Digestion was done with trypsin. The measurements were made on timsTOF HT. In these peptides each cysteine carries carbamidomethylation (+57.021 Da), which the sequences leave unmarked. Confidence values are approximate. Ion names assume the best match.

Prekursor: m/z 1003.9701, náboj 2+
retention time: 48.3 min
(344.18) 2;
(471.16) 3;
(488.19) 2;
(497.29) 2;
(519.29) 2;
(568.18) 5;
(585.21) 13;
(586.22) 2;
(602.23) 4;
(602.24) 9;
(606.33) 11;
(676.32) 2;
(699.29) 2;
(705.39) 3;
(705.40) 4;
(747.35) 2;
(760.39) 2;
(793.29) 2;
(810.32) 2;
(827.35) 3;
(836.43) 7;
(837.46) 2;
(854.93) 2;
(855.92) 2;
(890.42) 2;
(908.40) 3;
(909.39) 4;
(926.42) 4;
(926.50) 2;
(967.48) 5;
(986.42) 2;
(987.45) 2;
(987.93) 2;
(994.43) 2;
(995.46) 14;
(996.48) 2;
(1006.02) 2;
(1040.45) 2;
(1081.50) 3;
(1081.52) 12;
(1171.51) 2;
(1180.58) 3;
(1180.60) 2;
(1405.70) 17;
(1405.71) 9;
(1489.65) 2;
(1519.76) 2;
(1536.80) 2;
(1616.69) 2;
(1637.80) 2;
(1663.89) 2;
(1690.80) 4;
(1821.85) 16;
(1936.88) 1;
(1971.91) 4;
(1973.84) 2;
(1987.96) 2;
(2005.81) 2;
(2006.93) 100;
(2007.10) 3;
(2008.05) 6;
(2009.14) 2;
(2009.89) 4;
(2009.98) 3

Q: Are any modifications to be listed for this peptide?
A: No, nothing to report.

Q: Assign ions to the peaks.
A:
- b5-17, 471.16
- b5, 488.19
- y4, 519.29
- b6-17, 585.21
- b6, 602.24
- y5, 606.33
- b7, 699.29
- y6, 705.40
- y13(2+), 760.39
- b8-17, 810.32
- b8, 827.35
- y7, 836.43
- b9-18, 908.40
- b9-17, 909.39
- b9, 926.42
- y8, 967.48
- precursor-17(2+), 995.46
- b10, 1040.45
- y9, 1081.52
- b11, 1171.51
- y10, 1180.58
- y12, 1405.70
- y13, 1519.76
- b15, 1616.69
- y15, 1690.80
- y16, 1821.85
- precursor, 2006.93

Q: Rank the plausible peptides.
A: GQMGNNPQVNMMVSQMLK, probability 0.99

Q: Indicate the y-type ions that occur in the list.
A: y4, y5, y6, y7, y8, y9, y10, y12, y13, y15 and y16.

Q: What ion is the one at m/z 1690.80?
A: At m/z 1690.80: y15, corresponding to the last 15 residues (GNNPQVNMMVSQMLK), charge 1+.

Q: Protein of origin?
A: Aminopeptidase N (D1631_07775, A0A3M7TEW1), residues 784 to 801; the same sequence is also encoded elsewhere (other genes: 1).